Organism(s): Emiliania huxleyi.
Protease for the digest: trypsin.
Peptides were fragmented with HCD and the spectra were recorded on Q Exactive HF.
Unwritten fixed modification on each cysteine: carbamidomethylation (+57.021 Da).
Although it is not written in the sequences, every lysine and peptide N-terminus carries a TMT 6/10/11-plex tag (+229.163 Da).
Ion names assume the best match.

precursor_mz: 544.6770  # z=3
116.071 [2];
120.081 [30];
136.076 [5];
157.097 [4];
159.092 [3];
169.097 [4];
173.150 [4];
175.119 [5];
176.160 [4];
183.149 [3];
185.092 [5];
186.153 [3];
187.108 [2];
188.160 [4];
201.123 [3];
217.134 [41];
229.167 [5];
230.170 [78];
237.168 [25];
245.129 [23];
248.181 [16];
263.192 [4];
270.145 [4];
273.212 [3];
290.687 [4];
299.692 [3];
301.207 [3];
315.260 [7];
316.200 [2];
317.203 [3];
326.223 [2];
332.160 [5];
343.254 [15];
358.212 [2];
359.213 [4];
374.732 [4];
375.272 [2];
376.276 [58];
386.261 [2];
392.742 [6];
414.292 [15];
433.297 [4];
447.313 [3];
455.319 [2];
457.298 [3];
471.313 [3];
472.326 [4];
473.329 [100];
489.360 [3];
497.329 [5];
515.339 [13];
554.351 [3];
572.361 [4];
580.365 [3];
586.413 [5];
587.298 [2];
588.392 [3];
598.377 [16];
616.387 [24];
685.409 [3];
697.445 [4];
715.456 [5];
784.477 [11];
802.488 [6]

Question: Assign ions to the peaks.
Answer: imm. F (120.081); internal-SP-CO (157.097); internal-VS-H2O (169.097); internal-SP (185.092); internal-VS (187.108); internal-TV (201.123); internal-PF-CO (217.134); cleaved tag (230.170); y2++ (237.168); internal-PF (245.129); a1+ (315.260); internal-SPF (332.160); b1+ (343.254); internal-PFL (358.212); y1+ (376.276); b2+ (414.292); y2-H2O+ (455.319); y2+ (473.329); b3-H2O+ (497.329); b3+ (515.339); y3+ (586.413); a4+ (588.392); b4-H2O+ (598.377); b4+ (616.387); b5-H2O+ (697.445); b5+ (715.456); b6-H2O+ (784.477); b6+ (802.488)

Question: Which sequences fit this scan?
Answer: LATTVSPFLPK
Estimated confidence: near certain, 99%

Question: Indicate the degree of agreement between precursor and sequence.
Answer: Error in ppm: +1.7 (calculated m/z 544.6761).

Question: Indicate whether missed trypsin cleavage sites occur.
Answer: Missed sites: 0.